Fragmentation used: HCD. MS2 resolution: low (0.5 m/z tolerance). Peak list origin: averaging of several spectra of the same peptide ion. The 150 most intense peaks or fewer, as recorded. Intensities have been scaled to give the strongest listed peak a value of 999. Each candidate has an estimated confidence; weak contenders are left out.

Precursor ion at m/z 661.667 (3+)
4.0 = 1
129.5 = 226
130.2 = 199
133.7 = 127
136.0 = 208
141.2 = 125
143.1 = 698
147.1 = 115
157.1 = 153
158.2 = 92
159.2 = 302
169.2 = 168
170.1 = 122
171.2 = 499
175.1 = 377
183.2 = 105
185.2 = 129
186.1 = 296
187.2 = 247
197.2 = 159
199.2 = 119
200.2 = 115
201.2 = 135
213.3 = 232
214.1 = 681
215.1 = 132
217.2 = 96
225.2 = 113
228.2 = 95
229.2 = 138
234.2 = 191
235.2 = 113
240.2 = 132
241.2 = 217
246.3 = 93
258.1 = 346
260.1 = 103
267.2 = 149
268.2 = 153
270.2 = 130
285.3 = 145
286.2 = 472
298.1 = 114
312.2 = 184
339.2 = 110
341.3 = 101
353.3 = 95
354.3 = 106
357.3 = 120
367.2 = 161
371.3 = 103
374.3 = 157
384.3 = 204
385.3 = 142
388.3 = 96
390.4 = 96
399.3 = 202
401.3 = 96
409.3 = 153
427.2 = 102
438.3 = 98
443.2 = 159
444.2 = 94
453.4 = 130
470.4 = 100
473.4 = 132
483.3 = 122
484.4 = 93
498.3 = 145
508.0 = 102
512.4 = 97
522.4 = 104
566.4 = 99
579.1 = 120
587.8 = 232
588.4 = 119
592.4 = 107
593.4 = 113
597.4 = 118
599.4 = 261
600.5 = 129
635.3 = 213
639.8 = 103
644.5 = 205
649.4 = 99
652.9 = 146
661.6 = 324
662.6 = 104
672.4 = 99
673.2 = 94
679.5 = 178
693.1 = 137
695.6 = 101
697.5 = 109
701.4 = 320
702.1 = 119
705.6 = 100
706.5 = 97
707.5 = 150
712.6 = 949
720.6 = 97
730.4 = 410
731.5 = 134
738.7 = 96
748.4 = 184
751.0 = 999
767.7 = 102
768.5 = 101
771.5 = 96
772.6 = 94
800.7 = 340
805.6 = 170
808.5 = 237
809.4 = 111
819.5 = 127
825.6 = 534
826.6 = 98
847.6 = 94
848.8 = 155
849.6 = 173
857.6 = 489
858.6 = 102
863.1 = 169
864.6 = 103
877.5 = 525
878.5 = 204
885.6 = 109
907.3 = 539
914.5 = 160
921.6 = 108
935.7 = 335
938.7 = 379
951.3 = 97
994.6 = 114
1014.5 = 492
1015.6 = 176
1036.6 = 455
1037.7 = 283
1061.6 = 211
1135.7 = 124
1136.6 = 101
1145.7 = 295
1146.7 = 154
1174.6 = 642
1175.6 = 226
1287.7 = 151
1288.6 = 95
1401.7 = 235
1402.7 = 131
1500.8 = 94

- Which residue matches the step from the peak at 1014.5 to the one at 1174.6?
  With a residue mass of 160.0, cysteine (C) with carbamidomethylation matches the gap of 160.1.

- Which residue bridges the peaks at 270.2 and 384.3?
  Between the peaks lies a gap of 114.1, matching asparagine (N), for which the residue mass is 114.0.

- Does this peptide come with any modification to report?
  Yes, it carries carbamidomethylation on C9.

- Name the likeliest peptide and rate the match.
  AVVNVVNIC[+57.0215]HFMGVMHR (0.99)

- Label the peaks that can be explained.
  175.1 y1, 312.2 y2, 443.2 y3, 599.4 y5, 730.4 y6, 877.5 y7, 1014.5 y8, 508.0 y8++, 1174.6 y9, 587.8 y9++, 1287.7 y10, 644.5 y10++, 1401.7 y11, 701.4 y11++, 1500.8 y12, 751.0 y12++, 800.7 y13++, 857.6 y14++, 907.3 y15++, 171.2 b2, 270.2 b3, 384.3 b4, 483.3 b5, 693.1 b12++, 367.2 b4-NH3, 679.5 b7-NH3, 712.6 b13-H2O++, 143.1 a2, 600.5 y5 M+1, 731.5 y6 M+1, 878.5 y7 M+1, 1015.6 y8 M+1, 1175.6 y9 M+1, 1288.6 y10 M+1, 1402.7 y11 M+1

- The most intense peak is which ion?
  That peak, m/z 751.0, is y12++: the last 12 residues (VNICHFMGVMHR), charge 2+.